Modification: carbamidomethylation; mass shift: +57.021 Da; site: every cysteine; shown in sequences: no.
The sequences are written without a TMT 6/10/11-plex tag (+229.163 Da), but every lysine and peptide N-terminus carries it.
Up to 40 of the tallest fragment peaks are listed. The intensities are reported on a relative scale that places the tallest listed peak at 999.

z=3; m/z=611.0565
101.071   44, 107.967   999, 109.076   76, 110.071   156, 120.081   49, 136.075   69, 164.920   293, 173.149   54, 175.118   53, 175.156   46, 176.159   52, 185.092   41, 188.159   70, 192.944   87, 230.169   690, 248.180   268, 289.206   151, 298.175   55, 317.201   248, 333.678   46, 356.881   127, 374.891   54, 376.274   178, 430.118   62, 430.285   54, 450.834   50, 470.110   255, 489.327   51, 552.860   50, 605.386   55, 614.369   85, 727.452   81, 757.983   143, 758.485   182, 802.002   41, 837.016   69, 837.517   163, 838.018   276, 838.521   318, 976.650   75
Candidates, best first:
1. SPSLLQSGVKK, very strong
Modifications: only the fixed ones
Chemical formula: C74[13C]12H150N17[15N]3O22
Mass error: -3.8 ppm
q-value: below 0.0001
From protein: Myb-binding protein 1A (Mybbp1a, Q7TPV4)
Order not shown by the fragments: P2-L4, S7-K10
Peak identities:
101.071   44 [imm. Q], 107.967   999 [?], 109.076   76 [?], 110.071   156 [?], 120.081   49 [?], 136.075   69 [?], 164.920   293 [?], 173.149   54 [?], 175.118   53 [?], 175.156   46 [?], 176.159   52 [?], 185.092   41 [?], 188.159   70 [?], 192.944   87 [?], 230.169   690 [whole tag], 248.180   268 [?], 289.206   151 [a1+], 298.175   55 [int. PSL], 317.201   248 [b1+], 333.678   46 [?], 356.881   127 [?], 374.891   54 [?], 376.274   178 [y1+], 430.118   62 [?], 430.285   54 [?], 450.834   50 [?], 470.110   255 [?], 489.327   51 [?], 552.860   50 [y6++], 605.386   55 [precursor-NH3+++], 614.369   85 [b4+], 727.452   81 [b5+], 757.983   143 [y10++], 758.485   182 [y10++ isotope], 802.002   41 [?], 837.016   69 [?], 837.517   163 [?], 838.018   276 [?], 838.521   318 [?], 976.650   75 [y5+]

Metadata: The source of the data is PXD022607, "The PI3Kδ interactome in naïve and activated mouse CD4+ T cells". Source species: Mus musculus. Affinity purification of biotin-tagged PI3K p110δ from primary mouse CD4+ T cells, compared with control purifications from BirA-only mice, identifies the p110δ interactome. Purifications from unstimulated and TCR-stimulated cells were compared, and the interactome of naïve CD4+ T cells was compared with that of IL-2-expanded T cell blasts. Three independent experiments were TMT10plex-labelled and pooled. Digest: trypsin. Instrument and fragmentation method: Q Exactive Plus, HCD.